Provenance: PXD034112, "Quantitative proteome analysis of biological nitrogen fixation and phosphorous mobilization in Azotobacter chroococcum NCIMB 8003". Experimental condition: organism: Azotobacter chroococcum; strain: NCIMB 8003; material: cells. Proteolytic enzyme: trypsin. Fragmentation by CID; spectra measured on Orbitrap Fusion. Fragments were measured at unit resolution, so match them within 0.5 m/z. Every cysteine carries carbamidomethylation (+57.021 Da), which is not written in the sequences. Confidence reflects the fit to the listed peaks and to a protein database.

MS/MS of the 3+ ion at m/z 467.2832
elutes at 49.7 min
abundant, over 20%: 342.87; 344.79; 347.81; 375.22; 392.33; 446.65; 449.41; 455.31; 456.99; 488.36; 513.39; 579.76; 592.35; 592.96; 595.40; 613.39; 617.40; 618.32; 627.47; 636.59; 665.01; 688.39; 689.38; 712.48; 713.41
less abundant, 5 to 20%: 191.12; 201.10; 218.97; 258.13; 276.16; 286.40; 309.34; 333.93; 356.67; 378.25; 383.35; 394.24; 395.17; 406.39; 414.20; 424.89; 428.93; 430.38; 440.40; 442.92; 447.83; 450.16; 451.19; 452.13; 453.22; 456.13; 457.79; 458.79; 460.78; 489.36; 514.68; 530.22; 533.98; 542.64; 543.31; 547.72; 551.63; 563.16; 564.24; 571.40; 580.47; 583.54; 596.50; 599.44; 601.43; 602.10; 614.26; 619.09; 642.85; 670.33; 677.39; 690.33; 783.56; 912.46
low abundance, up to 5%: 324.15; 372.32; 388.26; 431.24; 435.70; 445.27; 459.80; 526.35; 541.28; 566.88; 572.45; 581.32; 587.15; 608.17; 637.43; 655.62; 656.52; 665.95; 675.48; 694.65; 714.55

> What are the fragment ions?
276.16,y2
375.22,y3
488.36,y4
617.40,y5
688.39,y6
344.79,y6++
394.24,y7++
579.76,y11++
636.59,y12++
665.01,y13++
526.35,b6
613.39,b7
712.48,b8
356.67,b8++
783.56,b9
392.33,b9++
912.46,b10
456.99,b10++
513.39,b11++
563.16,b12++
258.13,y2-H2O
595.40,b7-H2O
347.81,b8-H2O++
383.35,b9-H2O++
627.47,b13++ or y12-H2O++
489.36,y4 M+1
596.50,b7-H2O M+1
614.26,b7 M+1
618.32,y5 M+1
689.38,y6 M+1
713.41,b8 M+1

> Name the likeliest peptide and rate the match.
AGIKVGSVAELVEK [99%]

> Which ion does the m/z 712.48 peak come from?
Ion: b8. m/z: 712.48. Corresponds to the first 8 residues (AGIKVGSV), charge 1+.

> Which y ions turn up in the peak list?
y2, y3, y4, y5, y6, y7, y11, y12 and y13.

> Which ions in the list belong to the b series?
b6, b7, b8, b9, b10, b11 and b12.